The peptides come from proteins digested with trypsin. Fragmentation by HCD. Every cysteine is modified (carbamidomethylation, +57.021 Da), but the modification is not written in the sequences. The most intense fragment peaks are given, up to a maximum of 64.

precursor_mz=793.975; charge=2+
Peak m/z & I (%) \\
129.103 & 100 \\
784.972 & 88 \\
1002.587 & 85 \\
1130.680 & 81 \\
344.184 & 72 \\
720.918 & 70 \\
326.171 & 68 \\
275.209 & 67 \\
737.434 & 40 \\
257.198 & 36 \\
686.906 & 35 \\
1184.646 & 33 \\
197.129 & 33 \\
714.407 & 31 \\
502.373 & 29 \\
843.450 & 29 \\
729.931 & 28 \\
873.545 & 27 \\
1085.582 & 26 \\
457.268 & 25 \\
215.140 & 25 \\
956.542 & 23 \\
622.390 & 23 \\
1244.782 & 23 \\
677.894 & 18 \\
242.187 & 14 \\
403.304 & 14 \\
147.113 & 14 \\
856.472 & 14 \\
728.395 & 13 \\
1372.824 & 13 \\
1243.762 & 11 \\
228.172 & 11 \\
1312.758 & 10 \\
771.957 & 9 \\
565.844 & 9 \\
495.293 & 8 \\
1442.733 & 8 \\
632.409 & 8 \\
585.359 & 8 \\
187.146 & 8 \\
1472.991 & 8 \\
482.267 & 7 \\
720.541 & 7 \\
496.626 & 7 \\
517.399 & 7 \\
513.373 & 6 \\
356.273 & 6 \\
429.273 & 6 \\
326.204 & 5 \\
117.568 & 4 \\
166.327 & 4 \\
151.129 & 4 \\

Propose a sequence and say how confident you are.
ITELKEEIEVKKK
Est. probability: 0.99
Alternative assignments: -

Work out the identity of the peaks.
y1-H2O at 129.103 | y1 at 147.113 | a2 at 187.146 | b2-H2O at 197.129 | b2 at 215.140 | internal VK at 228.172 | internal LK at 242.187 | y2-H2O at 257.198 | y2 at 275.209 | b3-H2O at 326.171 | b3 at 344.184 | y3 at 403.304 | a4 at 429.273 | b4 at 457.268 | y4 at 502.373 | y9++ at 565.844 | b5 at 585.359 | y10++ at 622.390 | y11++ at 686.906 | b6 at 714.407 | b12++ at 720.918 | y12++ at 737.434 | precursor-H2O++ at 784.972 | b7 at 843.450 | y7 at 873.545 | b8 at 956.542 | y8 at 1002.587 | b9 at 1085.582 | y9 at 1130.680 | b10 at 1184.646 | y10 at 1243.762 | y11 at 1372.824

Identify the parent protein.
Prefoldin subunit 4 (PFDN4, Q9NQP4), residues 33 to 45.

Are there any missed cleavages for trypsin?
The number of missed sites is 3: after K5, K11 and K12.

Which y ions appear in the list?
y1, y2, y3, y4, y7, y8, y9, y10, y11 and y12.

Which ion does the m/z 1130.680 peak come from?
You are looking at y9 at m/z 1130.680, which corresponds to the last 9 residues (KEEIEVKKK), charge 1+.